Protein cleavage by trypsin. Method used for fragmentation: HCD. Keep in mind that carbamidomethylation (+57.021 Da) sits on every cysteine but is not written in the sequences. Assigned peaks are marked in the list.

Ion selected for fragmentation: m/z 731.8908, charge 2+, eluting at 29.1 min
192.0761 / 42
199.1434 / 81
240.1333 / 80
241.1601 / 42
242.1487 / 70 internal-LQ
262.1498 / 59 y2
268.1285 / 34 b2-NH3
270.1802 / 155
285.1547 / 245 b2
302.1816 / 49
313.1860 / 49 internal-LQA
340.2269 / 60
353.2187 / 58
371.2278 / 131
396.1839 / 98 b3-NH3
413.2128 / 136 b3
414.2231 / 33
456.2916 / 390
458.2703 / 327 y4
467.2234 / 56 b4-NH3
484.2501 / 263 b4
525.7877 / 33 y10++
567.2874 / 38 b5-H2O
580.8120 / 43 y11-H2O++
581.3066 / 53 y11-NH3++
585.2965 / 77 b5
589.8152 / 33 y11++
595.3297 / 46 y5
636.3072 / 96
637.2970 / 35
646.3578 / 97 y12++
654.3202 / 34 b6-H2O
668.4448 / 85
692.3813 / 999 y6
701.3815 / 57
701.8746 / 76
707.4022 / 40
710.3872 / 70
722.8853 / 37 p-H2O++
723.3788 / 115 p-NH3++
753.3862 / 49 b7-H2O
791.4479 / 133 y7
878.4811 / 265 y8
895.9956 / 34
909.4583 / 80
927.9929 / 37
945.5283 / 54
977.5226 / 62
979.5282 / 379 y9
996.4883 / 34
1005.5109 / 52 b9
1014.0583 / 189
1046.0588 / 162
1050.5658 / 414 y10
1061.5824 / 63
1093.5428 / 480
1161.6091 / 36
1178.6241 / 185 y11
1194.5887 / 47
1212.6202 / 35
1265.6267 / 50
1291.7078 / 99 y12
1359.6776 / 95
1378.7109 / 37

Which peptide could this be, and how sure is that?
1) [Carbamyl]-QLQATSVPHPVSR | near certain, 99%

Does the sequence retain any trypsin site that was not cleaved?
No, none.